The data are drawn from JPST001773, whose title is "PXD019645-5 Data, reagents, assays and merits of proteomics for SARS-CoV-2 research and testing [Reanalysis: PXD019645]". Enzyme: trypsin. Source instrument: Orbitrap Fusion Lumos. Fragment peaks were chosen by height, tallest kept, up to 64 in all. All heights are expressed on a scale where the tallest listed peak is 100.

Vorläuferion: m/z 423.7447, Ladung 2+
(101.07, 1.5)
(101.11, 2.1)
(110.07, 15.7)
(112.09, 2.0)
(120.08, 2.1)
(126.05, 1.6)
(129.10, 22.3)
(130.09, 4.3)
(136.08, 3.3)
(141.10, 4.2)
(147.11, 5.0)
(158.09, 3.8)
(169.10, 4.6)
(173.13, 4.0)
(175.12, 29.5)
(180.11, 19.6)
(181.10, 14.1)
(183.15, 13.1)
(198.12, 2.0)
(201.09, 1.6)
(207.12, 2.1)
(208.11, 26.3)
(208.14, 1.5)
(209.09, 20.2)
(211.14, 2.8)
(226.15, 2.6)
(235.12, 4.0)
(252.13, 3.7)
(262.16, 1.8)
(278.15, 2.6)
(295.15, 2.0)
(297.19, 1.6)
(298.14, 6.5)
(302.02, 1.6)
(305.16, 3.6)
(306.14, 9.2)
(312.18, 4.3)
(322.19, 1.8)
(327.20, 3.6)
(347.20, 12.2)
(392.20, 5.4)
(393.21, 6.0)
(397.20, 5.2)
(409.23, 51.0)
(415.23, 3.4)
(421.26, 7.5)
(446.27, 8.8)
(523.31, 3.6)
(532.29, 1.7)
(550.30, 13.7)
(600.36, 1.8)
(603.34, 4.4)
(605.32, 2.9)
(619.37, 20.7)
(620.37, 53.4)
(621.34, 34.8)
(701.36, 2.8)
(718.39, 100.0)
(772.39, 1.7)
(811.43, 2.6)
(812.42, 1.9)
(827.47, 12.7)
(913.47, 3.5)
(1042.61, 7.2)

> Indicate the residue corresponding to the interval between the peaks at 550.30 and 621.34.
The match is alanine (A): gap 71.04, residue mass 71.04.

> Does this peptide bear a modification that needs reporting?
No, none to report.

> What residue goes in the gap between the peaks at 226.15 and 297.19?
Spacing 71.04 -> alanine (A), residue mass 71.04.

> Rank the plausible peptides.
  KPAEVFR: 99%

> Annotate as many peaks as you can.
718.39	y6
621.34	y5
175.12	y1
550.30	y4
421.26	y3
298.14	int PAE
158.09	y1-17
305.16	y2-17
415.23	parent-17(2+)
701.36	y6-17
226.15	b2
101.11	a1
120.08	immonium F
112.09	immonium R-17
322.19	y2
532.29	y4-18
297.19	b3
208.14	b2-18

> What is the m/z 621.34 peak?
m/z 621.34 is identified as y5, representing the last 5 residues (AEVFR), charge 1+.